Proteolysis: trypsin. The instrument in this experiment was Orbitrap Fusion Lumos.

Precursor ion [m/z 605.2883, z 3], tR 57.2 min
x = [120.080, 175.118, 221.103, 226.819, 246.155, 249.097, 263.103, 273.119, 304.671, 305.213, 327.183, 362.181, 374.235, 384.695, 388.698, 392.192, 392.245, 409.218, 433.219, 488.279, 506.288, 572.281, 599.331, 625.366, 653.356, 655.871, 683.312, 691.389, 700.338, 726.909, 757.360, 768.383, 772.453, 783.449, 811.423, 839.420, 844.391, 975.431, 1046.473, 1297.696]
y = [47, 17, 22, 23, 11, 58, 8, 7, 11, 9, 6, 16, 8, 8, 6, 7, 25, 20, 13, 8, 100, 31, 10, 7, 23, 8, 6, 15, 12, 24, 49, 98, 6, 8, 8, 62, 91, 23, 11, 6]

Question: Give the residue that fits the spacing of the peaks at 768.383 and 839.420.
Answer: The interval measures 71.037 and matches alanine (A), residue mass 71.037.

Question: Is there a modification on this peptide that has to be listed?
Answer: Yes; a TMTpro tag on the N-terminus.

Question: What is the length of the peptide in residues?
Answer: Its length is 13 residues.

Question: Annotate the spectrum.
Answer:
- imm F, 120.080
- y1, 175.118
- y2, 246.155
- internal-FD, 263.103
- internal-SGQ, 273.119
- tag ion, 305.213
- y3-NH3, 392.192
- b1, 392.245
- y3, 409.218
- b2-H2O, 488.279
- b2, 506.288
- y4, 572.281
- a3, 625.366
- b3, 653.356
- y5-NH3, 683.312
- y5, 700.338
- y6, 757.360
- b4, 768.383
- a5, 811.423
- b5, 839.420
- y7, 844.391
- y8, 975.431
- y9, 1046.473

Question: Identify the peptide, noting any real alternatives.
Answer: (tmtpro)-SNFDAMSGQYYAR 99%

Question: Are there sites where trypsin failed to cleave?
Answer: Zero.

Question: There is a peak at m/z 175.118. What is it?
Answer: The peak at m/z 175.118 is y1: the last residue (R), charge 1+.

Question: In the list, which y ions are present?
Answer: y1, y2, y3, y4, y5, y6, y7, y8 and y9.

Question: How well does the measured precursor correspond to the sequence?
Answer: The calculated m/z is 605.2881, so the error is +0.3 ppm.